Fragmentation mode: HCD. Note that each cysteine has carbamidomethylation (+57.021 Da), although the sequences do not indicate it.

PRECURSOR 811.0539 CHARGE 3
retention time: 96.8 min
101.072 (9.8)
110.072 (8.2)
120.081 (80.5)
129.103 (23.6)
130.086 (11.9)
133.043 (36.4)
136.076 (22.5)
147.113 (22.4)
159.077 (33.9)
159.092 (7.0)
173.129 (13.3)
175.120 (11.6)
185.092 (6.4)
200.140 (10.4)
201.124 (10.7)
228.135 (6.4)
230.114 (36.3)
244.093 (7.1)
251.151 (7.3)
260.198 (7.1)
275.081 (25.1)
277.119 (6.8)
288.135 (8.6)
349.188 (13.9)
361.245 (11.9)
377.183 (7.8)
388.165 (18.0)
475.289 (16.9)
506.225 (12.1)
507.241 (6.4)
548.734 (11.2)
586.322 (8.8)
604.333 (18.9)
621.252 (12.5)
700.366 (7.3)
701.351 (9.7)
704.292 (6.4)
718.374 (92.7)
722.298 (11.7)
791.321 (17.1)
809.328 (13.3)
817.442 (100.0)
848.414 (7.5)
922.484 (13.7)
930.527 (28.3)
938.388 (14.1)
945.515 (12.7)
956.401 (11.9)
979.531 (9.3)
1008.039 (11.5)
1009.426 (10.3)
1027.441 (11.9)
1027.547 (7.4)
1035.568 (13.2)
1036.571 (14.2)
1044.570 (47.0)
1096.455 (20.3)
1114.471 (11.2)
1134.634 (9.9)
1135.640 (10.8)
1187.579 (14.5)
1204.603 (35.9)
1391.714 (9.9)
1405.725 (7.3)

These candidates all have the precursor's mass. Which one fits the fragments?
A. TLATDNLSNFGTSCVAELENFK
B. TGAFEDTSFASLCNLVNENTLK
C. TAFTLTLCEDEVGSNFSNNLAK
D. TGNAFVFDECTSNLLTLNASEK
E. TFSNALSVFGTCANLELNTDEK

B
b and y ion matches: 1 for A, 20 for B, 1 for C, 2 for D and 2 for E.

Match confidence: confident
What each peak is:
y7: 817.44
y6: 718.37
Imm-F: 120.08
y9: 1044.57
Imm-C(cam): 133.04
b3: 230.11
y10: 1204.60
b2: 159.08
y8: 930.53
CN internal: 275.08
y1-H2O: 129.10
y1: 147.11
b11-H2O: 1096.46
y5: 604.33
LCN internal: 388.17
b8-H2O: 791.32
y4: 475.29
y10-NH3: 1187.58
b9-H2O: 938.39
a4: 349.19
b8: 809.33
SL-CO internal: 173.13
b6: 621.25
b5: 506.23
y3: 361.25
b10: 1027.44
b9: 956.40
y1-NH3: 130.09
b7: 722.30
b11: 1114.47
SL internal: 201.12
NL-CO internal: 200.14
b10-H2O: 1009.43
y6-NH3: 701.35
y5-H2O: 586.32
b4: 377.18
y9-NH3: 1027.55
y6-H2O: 700.37
y2: 260.20
NE internal: 244.09
FE internal: 277.12
b7-H2O: 704.29
NL internal: 228.14